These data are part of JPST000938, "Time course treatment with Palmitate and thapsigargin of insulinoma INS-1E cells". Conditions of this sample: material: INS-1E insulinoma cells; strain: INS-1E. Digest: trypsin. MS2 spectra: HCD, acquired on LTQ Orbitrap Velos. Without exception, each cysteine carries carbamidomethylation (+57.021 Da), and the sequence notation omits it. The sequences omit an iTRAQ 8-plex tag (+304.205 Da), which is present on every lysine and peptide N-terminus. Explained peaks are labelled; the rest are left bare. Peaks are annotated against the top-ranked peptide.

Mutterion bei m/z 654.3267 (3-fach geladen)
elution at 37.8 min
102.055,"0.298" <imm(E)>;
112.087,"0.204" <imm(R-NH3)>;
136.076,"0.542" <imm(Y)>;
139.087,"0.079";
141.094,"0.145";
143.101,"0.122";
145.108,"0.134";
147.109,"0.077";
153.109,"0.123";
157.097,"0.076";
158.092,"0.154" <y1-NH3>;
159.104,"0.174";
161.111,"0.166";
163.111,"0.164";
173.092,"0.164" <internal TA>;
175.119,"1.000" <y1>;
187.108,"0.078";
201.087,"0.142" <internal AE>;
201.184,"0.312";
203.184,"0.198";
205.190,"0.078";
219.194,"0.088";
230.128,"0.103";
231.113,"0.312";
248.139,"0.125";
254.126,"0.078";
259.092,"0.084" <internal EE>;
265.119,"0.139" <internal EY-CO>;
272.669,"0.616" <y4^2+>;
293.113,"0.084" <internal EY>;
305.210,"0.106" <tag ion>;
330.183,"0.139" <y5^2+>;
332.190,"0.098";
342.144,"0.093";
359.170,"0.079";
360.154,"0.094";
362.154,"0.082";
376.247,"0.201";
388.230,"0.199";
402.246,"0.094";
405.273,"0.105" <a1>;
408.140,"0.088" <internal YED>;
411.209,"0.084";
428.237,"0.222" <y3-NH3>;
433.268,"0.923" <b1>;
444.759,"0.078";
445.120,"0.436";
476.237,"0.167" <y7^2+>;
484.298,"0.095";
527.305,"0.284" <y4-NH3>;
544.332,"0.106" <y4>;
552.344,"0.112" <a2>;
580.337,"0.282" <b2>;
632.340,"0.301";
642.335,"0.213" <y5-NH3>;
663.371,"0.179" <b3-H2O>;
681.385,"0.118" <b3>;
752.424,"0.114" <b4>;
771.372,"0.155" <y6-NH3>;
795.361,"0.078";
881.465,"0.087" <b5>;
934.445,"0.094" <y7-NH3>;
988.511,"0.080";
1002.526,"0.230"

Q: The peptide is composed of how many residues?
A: The peptide is 13 residues long.

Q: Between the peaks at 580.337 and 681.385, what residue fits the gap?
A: The difference is 101.048, which corresponds to threonine (T), residue mass 101.048.

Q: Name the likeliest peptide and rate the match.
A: QFTAEEYEDVNRR (very high, 99%)

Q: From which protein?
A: Phospholipid-transporting ATPase (Atp11b, A0A8I6ATU1, Rattus norvegicus), residues 649 to 661.

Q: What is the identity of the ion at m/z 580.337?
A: m/z 580.337 is identified as b2, representing the first 2 residues (QF), charge 1+.

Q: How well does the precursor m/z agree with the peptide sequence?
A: Using the theoretical m/z of 654.3271, one obtains an error of -0.5 ppm.